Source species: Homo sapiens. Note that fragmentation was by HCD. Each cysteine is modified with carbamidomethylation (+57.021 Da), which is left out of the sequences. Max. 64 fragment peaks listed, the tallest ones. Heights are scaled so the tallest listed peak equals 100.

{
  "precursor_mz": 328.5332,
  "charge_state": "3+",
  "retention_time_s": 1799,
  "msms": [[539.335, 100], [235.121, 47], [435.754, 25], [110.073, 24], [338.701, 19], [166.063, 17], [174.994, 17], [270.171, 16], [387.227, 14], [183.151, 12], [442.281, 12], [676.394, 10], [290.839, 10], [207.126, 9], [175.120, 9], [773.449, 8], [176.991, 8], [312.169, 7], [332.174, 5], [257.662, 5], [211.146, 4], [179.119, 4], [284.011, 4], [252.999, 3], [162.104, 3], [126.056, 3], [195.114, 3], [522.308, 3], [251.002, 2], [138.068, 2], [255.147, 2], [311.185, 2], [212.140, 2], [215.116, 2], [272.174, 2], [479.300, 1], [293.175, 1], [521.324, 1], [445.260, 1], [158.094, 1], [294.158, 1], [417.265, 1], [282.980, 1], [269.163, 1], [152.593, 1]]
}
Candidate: LPPHPLGPR
Probability correct: 99%
PTMs: none; Calculated mass: 982.5712 Da; Mass error: +6.6 ppm; Bonds covered: 7 of 8; From protein: SH3 domain-binding protein 5-like (SH3BP5L, Q7L8J4)
Ion assignments: y5 539.335, int PH 235.121, y8^2 435.754, immonium H 110.073, y6^2 338.701, y5^2 270.171, y7^2 387.227, a2 183.151, y4 442.281, y6 676.394, y8^3 290.839, int PH-CO 207.126, y1 175.120, y7 773.449, y3-NH3 312.169, int PPH 332.174, b2 211.146, int PP 195.114, y5-NH3 522.308, y2-NH3 255.147, y3-H2O 311.185, y2 272.174, b4 445.260, y1-NH3 158.094, a4 417.265